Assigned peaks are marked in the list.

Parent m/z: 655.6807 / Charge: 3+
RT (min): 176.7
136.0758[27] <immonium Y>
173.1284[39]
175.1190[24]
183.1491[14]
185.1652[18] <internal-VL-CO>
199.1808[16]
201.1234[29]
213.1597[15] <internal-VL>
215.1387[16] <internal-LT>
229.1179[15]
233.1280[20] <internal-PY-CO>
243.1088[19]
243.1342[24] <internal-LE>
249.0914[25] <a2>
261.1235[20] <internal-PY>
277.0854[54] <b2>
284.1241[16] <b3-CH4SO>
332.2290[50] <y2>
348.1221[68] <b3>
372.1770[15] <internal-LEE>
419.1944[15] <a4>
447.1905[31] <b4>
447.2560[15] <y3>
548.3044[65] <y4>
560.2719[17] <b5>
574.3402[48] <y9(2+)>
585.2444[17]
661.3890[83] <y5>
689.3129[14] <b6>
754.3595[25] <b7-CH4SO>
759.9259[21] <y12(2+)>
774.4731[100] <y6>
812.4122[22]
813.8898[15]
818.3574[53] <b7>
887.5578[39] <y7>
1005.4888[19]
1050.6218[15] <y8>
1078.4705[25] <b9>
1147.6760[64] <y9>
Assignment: M(ox)EAVLEEPYILLTDK(cam)K (prob. 0.65); or M(ox)EAVLEEPYILLTDKK(cam) (prob. 0.05)
Too few site-determining ions to place the modification firmly.

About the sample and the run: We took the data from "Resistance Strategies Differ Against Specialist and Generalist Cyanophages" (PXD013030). Recorded for this sample: organism: Synechococcus; treatment: cyanophage infection. Protease for the digest: trypsin. Note that the data were acquired on Q Exactive with HCD fragmentation.